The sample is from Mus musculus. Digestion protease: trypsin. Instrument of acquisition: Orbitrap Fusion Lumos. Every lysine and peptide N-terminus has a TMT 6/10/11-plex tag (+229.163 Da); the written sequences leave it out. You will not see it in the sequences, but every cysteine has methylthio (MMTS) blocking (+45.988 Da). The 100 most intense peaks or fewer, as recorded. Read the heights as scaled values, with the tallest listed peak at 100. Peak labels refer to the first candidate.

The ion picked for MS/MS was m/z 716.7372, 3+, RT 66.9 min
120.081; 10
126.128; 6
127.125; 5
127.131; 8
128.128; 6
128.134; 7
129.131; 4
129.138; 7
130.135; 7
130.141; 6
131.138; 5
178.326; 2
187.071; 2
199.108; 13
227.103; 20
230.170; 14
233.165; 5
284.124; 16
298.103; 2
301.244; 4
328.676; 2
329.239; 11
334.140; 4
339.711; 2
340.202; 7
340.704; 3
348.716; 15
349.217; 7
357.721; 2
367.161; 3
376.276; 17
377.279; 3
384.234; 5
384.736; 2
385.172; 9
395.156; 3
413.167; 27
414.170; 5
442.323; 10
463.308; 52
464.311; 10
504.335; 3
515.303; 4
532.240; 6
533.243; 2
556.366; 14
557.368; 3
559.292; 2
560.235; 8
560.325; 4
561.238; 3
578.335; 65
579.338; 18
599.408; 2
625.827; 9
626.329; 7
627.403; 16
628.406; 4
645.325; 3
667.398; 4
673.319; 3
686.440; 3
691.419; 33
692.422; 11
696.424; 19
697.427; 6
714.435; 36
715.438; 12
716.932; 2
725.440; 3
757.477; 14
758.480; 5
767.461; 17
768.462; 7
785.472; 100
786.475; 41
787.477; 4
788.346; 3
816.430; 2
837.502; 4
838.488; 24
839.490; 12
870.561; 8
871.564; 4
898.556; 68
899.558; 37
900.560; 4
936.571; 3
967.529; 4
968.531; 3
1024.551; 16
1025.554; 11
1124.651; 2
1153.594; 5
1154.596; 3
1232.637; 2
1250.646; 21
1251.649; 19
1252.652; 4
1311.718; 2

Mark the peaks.
m/z 376.28: y1
m/z 463.31: y2
m/z 578.34: y3
m/z 691.42: y4
m/z 838.49: y5
m/z 967.53: y6
m/z 1024.55: y7
m/z 1153.59: y8
m/z 1250.65: y9
m/z 625.83: y9²⁺
m/z 329.24: b1
m/z 442.32: b2
m/z 556.37: b3
m/z 627.40: b4
m/z 714.44: b5
m/z 785.47: b6
m/z 898.56: b7
m/z 1124.65: b9
m/z 560.33: y3-H2O
m/z 1232.64: y9-H2O
m/z 696.42: b5-H2O
m/z 767.46: b6-H2O
m/z 301.24: a1
m/z 599.41: a4
m/z 686.44: a5
m/z 757.48: a6
m/z 870.56: a7
m/z 187.07: internal EG
m/z 199.11: internal PE-CO
m/z 227.10: internal PE
m/z 284.12: internal PEG
m/z 334.14: internal GQ(+0.98)F
m/z 413.17: internal PEGQ(+0.98)
m/z 560.24: internal PEGQ(+0.98)F
m/z 673.32: internal PEGQ(+0.98)FI
m/z 120.08: immonium F
m/z 230.17: tag ion
m/z 126.13: reporter ion
m/z 127.13: reporter ion
m/z 127.13: reporter ion
m/z 128.13: reporter ion
m/z 128.13: reporter ion
m/z 129.13: reporter ion
m/z 129.14: reporter ion
m/z 130.14: reporter ion
m/z 130.14: reporter ion
m/z 131.14: reporter ion
m/z 377.28: y1 isotope
m/z 414.17: internal PEGQ(+0.98) isotope
m/z 464.31: y2 isotope
m/z 557.37: b3 isotope
m/z 561.24: internal PEGQ(+0.98)F isotope
m/z 579.34: y3 isotope
m/z 626.33: y9²⁺ isotope
m/z 628.41: b4 isotope
m/z 692.42: y4 isotope
m/z 697.43: b5-H2O isotope
m/z 715.44: b5 isotope
m/z 758.48: a6 isotope
m/z 768.46: b6-H2O isotope
m/z 786.48: b6 isotope
m/z 787.48: b6 2nd isotope
m/z 839.49: y5 isotope
m/z 871.56: a7 isotope
m/z 899.56: b7 isotope
m/z 900.56: b7 2nd isotope
m/z 968.53: y6 isotope
m/z 1025.55: y7 isotope
m/z 1154.60: y8 isotope
m/z 1251.65: y9 isotope
m/z 1252.65: y9 2nd isotope

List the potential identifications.
VLNASAIPEGQ(+0.98)FIDSK
Match probability: 0.99

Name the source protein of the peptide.
Myosin-3 (Myh3, P13541), residues 725 to 740; the same sequence is also encoded elsewhere (other genes: 3).

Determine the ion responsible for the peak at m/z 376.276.
m/z 376.276 is identified as y1, representing the last residue (K), charge 1+.

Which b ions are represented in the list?
b1, b2, b3, b4, b5, b6, b7 and b9.

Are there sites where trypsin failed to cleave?
No site was missed.